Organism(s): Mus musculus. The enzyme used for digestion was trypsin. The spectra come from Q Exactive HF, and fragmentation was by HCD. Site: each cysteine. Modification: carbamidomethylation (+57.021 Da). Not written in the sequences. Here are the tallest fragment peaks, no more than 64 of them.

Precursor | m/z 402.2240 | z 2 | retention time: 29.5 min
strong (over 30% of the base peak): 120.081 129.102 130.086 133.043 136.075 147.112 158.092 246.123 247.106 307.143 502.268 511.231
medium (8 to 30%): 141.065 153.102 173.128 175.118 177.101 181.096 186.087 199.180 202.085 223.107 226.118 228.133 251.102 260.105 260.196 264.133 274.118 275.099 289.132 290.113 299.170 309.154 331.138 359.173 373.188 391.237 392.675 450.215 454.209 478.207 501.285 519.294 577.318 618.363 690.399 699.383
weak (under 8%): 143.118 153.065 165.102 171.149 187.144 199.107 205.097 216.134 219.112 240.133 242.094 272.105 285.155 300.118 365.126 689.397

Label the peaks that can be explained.
129.102 (y1-H2O), 130.086 (y1-NH3), 147.112 (y1), 158.092 (a2), 186.087 (b2), 260.196 (y2), 285.155 (b3), 299.170 (int(AVQ)), 359.173 (int(VQM)), 373.188 (int(QML)), 391.237 (y3), 501.285 (y4-H2O), 502.268 (y4-NH3), 519.294 (y4), 618.363 (y5), 689.397 (y6)

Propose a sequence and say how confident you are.
NAVQMLK
Match probability: 0.99
Competing matches: none

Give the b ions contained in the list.
b2 and b3.

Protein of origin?
3'-5' RNA helicase YTHDC2 (Ythdc2, B2RR83), residues 823 to 829.

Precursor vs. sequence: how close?
The error is -4.6 ppm, given a calculated m/z of 402.2258.

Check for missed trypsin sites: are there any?
No.